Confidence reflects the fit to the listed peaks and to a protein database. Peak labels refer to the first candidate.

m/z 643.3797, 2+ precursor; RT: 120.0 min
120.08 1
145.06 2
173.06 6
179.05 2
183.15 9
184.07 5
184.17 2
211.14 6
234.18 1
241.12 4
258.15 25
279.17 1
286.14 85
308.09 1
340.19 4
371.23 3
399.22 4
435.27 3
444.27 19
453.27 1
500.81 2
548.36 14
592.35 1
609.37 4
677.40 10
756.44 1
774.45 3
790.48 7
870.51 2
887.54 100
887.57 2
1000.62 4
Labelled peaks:
y2+: 279.17
y3+: 435.27
y4+: 548.36
y5+: 677.40
y6+: 790.48
y7+: 887.54
y7++: 444.27
y8+: 1000.62
y8++: 500.81
b2+: 173.06
b3+: 286.14
b4+: 399.22
y7-NH3+: 870.51
a2+: 145.06
a3+: 258.15
a4+: 371.23
int(IP-CO): 183.15
int(IP): 211.14
int(PLE): 340.19
int(IPLE): 453.27
int(PLEIR): 609.37
int(PLEIRF): 756.44
imm(F): 120.08
Proposed sequence: DGLIPLEIRFL
Estimated confidence: 0.99
PTMs: none | Precursor mass error: +0.5 ppm | Explained intensity: 94% | Neutral mass: 1284.745 Da

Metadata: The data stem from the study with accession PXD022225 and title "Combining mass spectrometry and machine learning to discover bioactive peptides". Origin (species): Mus musculus. The sample: material: liver; strain: C57BL/KS; genotype: Lepr db/+; health: lean control; time: age 15 weeks. Measurement was carried out with no protease digestion. How were the ions fragmented? By HCD.